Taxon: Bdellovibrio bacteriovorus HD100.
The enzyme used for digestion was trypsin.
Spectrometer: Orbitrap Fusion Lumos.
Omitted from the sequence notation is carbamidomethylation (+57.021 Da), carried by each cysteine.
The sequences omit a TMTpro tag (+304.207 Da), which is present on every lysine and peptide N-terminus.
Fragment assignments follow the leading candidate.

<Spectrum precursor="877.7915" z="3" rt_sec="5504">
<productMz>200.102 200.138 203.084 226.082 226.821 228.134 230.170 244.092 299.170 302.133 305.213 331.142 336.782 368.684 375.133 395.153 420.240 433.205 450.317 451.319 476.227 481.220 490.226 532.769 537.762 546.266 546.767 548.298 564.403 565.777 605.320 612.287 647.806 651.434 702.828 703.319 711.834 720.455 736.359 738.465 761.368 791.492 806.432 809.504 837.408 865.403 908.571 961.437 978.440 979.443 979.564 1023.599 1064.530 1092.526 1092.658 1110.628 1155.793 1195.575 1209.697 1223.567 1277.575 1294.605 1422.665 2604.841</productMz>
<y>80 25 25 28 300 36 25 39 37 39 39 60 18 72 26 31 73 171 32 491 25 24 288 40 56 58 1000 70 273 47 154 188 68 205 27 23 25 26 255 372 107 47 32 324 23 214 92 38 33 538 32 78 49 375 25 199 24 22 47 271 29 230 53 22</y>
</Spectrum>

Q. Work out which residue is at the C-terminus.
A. Lysine, written K.

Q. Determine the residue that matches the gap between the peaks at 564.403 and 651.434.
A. The separation is 87.031, consistent with serine (S) at residue mass 87.032.

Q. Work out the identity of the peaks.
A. internal-AQ 200.102, internal-NL-CO 200.138, internal-MA 203.084, internal-EN-H2O 226.082, internal-NL 228.134, internal-EN 244.092, internal-AQV 299.170, internal-VSD 302.133, whole tag 305.213, internal-MAQ 331.142, internal-MEN 375.133, b1 420.240, y1 451.319, b3 548.298, y2 564.403, b4 605.320, y3 651.434, y4-H2O 720.455, b5 736.359, y4 738.465, y5-H2O 791.492, y5 809.504, a6 837.408, b6 865.403, y6 908.571, b7-H2O 961.437, b7 979.443, y7 1023.599, a8 1064.530, b8 1092.526, y8 1110.628, a9 1195.575, y9 1209.697, b9 1223.567, b10-NH3 1277.575, b10 1294.605, b11 1422.665

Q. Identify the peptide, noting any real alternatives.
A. DGAGMENLMAQVSDVASSLK
Estimated probability: 99%
Could also be: -

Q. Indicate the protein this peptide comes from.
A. ABC-type organic solvent transporter, solute-binding periplasmic protein (Bd3120, Q6MIN3), residues 132 to 151.

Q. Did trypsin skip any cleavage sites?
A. No, none.

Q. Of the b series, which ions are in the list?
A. b1, b3, b4, b5, b6, b7, b8, b9, b10 and b11.

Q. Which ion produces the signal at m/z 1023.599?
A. m/z 1023.599 is identified as y7, representing the last 7 residues (DVASSLK), charge 1+.